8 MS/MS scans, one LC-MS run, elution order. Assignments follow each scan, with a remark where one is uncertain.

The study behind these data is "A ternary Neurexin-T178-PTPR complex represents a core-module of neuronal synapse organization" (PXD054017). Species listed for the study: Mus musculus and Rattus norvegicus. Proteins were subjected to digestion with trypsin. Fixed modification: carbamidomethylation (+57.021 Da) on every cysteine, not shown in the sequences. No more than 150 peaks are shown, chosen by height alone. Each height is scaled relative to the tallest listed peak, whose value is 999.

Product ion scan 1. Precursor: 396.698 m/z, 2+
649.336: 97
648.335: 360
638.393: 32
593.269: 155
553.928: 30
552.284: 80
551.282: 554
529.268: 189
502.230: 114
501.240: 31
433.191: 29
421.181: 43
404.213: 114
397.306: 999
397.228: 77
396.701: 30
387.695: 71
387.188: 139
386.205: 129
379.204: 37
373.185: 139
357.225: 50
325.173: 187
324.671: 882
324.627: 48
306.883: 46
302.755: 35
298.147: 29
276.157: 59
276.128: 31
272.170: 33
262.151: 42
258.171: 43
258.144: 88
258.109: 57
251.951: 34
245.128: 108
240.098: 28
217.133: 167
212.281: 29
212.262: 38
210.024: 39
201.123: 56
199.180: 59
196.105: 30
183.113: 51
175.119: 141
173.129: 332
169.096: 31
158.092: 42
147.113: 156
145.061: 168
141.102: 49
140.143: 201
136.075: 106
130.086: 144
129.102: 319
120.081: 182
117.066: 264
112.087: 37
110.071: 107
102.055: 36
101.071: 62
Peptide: GSPFQEK
Certainty: very likely
Share of listed intensity explained: 58%; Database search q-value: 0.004; Neutral mass: 791.381 Da; Order not shown by the fragments: G1-S2
Assignments:
  147.113 y1
  276.157 y2
  404.213 y3
  551.282 y4
  648.335 y5
  324.671 y5^2
  145.061 b2
  129.102 y1-18
  130.086 y1-17
  258.144 y2-18
  386.205 y3-18
  387.188 y3-17
  117.066 a2
  387.695 precursor-18^2
  396.701 precursor^2
  217.133 int(PF-28)
  240.098 int(QE-18)
  245.128 int(PF)
  258.109 int(QE)
  373.185 int(PFQ)
  502.230 int(PFQE)
  101.071 imm(Q)
  102.055 imm(E)
  120.081 imm(F)
  325.173 y5^2 M+1
  552.284 y4 M+1
  649.336 y5 M+1

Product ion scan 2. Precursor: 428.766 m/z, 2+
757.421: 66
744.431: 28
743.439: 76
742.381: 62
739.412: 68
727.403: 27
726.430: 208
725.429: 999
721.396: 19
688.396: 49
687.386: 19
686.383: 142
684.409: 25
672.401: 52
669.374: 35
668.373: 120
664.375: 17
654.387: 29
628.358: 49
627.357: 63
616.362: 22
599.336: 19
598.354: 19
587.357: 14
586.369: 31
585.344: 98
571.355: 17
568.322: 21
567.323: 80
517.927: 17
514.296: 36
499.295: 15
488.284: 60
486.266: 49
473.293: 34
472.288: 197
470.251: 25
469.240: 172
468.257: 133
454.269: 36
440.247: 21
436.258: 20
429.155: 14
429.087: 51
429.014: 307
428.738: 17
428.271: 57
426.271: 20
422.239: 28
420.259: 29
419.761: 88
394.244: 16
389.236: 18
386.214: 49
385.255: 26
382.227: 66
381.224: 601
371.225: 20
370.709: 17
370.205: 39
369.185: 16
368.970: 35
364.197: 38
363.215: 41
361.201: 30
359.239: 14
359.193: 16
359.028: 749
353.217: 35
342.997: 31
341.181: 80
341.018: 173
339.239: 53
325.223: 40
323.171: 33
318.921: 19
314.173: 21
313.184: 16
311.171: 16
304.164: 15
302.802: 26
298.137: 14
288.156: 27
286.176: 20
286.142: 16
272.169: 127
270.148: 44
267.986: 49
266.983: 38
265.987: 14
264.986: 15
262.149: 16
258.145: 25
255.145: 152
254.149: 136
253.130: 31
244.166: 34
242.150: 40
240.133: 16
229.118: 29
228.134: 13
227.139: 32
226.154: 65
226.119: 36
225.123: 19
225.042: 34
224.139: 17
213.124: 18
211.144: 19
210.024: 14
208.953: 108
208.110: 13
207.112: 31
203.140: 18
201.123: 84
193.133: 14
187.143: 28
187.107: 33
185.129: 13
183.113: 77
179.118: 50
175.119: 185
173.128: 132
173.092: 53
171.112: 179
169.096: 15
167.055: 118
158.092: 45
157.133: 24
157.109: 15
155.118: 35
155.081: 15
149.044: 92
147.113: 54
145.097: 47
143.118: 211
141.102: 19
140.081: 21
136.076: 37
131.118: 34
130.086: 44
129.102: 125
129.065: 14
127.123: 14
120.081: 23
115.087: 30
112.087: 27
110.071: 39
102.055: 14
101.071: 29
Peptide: no confident match
Neutral mass: 855.517 Da

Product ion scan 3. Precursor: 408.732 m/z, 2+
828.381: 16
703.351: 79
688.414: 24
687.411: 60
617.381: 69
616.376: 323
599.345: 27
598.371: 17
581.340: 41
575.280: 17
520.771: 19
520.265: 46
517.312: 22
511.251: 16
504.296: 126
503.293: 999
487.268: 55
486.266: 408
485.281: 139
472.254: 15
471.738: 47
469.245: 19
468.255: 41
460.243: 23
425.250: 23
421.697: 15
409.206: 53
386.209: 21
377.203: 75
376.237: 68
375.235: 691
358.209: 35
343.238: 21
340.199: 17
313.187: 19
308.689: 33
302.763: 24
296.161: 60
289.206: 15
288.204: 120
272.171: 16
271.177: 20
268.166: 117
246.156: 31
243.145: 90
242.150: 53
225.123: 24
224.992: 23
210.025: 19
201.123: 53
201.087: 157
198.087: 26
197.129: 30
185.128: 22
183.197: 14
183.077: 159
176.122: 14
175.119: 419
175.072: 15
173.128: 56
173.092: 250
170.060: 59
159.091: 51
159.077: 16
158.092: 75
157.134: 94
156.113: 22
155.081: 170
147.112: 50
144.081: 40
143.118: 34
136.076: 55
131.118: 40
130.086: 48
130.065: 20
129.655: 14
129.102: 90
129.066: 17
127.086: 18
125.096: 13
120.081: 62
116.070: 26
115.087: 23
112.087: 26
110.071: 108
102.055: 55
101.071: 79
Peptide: EALQSLR
Certainty: toss-up
Lower-ranked matches: EAIQSLR - toss-up
Neutral mass: 815.449 Da
Assignments under the best match:
  175.119 y1
  288.204 y2
  375.235 y3
  503.293 y4
  616.376 y5
  308.689 y5^2
  687.411 y6
  201.087 b2
  158.092 y1-17
  271.177 y2-17
  358.209 y3-17
  485.281 y4-18
  486.266 y4-17
  243.145 y4-18^2
  598.371 y5-18
  599.345 y5-17
  183.077 b2-18
  296.161 b3-18
  511.251 b5-18
  102.055 a1
  173.092 a2
  157.134 int(AL-28)
  173.128 int(SL-28)
  185.128 int(AL)
  201.123 int(SL)
  242.150 int(LQ)
  313.187 int(ALQ)
  101.071 imm(Q)
  112.087 imm(R-17)
  176.122 y1 M+1
  289.206 y2 M+1
  376.237 y3 M+1
  487.268 y4-17 M+1
  504.296 y4 M+1
  617.381 y5 M+1
  688.414 y6 M+1

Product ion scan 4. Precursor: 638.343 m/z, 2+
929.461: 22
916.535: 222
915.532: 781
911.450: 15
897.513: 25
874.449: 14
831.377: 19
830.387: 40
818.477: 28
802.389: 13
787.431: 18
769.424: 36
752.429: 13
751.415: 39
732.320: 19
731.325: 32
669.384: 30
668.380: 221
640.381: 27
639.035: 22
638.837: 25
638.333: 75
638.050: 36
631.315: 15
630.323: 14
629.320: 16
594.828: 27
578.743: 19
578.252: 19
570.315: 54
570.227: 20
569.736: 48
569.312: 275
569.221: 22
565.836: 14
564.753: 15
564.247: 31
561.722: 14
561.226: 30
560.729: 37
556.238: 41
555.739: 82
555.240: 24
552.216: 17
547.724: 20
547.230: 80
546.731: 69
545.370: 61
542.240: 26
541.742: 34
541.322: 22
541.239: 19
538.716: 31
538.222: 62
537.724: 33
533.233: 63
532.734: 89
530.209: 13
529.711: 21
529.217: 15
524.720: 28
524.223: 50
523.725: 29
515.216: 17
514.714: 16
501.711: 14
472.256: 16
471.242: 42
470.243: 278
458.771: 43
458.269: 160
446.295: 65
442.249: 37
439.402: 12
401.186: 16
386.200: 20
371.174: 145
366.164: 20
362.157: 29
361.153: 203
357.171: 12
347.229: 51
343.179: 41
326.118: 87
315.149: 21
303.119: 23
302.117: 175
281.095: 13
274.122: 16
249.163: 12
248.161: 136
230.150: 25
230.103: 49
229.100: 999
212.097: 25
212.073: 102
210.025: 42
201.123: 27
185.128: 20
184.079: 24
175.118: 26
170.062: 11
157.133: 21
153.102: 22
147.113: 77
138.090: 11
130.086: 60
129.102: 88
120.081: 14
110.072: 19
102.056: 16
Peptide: none found
Neutral mass: 1274.671 Da

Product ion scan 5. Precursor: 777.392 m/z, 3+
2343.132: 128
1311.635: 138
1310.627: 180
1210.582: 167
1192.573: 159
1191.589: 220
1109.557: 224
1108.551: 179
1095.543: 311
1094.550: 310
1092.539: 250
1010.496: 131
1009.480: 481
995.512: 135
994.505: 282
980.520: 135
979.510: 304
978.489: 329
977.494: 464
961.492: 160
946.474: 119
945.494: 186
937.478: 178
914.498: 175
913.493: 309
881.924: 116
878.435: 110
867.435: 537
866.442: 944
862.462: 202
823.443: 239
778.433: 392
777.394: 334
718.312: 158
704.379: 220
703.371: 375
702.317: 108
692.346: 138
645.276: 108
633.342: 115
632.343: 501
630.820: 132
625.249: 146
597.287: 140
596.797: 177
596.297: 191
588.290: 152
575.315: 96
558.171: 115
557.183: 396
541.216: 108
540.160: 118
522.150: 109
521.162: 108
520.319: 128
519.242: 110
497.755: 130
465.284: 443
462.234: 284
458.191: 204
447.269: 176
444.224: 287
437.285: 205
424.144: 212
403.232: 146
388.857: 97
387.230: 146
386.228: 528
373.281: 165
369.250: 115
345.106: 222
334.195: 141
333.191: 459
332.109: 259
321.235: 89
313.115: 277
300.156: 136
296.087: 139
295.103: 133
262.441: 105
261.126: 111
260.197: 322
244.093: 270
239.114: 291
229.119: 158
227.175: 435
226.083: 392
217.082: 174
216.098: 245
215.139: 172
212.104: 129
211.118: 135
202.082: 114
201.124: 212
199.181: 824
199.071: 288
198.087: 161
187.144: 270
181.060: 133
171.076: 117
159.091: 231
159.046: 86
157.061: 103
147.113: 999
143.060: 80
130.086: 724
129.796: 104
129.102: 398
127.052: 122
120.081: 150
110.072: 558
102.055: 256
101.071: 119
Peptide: no confident match
Neutral mass: 2329.154 Da
Some peaks fit a peptide that may have been co-isolated: ENSEDIYAGIEWK, charge 2, m/z 777.36; its peaks: y1 147.113, b2 244.093, y2 333.191, y3 462.234, y4 575.315, y5 632.343, y7 866.442, y9 1094.550, y11 1310.627

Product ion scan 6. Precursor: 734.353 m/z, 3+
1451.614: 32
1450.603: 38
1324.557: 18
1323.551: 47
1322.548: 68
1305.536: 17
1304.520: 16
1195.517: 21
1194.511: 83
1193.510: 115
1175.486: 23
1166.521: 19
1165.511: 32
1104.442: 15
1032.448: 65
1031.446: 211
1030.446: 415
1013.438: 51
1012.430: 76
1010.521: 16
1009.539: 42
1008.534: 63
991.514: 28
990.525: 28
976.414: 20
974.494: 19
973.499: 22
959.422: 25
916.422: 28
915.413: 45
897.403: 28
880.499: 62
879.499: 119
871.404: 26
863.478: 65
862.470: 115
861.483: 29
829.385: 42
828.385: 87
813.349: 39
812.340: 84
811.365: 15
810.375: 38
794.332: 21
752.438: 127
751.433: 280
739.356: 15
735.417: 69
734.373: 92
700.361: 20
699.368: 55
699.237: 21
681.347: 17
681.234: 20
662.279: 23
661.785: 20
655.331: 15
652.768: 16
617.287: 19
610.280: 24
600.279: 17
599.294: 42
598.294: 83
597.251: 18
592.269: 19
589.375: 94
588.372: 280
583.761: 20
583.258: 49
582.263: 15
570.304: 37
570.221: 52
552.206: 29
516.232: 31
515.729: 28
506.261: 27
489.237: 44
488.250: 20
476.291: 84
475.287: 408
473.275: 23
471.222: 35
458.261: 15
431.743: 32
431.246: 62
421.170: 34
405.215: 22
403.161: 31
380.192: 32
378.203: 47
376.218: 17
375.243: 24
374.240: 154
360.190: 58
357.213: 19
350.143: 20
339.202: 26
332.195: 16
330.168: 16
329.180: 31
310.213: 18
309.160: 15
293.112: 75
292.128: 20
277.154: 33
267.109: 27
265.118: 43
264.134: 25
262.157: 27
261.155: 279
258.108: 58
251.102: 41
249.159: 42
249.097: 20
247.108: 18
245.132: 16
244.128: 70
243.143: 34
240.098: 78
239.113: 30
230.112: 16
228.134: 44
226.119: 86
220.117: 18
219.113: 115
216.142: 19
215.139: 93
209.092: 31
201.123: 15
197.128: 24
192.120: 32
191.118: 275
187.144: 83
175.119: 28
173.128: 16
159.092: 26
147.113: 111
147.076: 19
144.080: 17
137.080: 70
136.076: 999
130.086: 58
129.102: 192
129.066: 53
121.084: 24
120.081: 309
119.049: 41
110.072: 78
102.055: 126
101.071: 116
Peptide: unknown
Neutral mass: 2200.037 Da

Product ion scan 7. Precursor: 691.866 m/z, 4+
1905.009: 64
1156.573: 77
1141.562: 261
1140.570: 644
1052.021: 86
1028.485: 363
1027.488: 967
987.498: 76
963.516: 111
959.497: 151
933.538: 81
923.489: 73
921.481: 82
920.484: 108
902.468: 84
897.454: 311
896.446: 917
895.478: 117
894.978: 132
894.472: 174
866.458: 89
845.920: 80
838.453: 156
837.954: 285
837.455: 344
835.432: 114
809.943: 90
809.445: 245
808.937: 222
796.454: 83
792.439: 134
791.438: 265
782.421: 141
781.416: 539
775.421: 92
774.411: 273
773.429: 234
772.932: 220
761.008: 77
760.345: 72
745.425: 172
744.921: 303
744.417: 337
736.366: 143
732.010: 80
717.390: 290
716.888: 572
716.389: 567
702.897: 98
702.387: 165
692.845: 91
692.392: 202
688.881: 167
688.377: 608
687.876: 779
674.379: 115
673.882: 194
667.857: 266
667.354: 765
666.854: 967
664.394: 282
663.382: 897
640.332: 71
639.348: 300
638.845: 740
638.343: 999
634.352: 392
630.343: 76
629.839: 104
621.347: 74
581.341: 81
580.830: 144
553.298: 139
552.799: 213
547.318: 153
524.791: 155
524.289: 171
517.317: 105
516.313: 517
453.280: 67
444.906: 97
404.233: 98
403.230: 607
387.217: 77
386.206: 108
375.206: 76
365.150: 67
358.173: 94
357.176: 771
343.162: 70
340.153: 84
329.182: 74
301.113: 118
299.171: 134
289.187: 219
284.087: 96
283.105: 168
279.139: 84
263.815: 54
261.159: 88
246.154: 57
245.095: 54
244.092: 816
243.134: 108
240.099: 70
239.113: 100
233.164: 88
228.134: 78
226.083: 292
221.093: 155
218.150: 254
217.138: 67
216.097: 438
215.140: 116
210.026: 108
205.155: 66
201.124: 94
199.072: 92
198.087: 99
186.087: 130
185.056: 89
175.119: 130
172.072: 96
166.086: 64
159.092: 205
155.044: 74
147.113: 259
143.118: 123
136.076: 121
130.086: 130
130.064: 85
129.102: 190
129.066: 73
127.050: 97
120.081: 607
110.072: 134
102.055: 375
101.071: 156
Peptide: unknown
Neutral mass: 2763.435 Da
Some peaks fit a peptide that may have been co-isolated: NELMDFSTSLAR, charge 2, m/z 692.33; its peaks: y1 175.119, b2 244.092, y2 246.154, b3 357.176, y5 547.318, y6 634.352, y7 781.416, y8 896.446, y9 1027.488, y10 1140.570

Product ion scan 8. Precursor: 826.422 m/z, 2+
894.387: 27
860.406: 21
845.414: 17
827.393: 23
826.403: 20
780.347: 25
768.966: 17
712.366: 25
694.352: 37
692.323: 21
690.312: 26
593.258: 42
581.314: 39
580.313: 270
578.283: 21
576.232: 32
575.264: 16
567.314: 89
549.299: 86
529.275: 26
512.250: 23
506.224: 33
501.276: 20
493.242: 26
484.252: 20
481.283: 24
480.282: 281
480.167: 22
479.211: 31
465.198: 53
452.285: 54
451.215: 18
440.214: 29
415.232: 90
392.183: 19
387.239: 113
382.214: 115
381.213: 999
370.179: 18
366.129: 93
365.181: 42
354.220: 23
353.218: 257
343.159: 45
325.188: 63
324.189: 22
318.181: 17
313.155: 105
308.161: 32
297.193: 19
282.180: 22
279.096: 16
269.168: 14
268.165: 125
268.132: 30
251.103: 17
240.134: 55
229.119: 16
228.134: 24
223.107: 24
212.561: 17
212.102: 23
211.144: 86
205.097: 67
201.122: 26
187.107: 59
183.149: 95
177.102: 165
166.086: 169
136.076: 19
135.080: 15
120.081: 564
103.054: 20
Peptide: unknown
Neutral mass: 1650.829 Da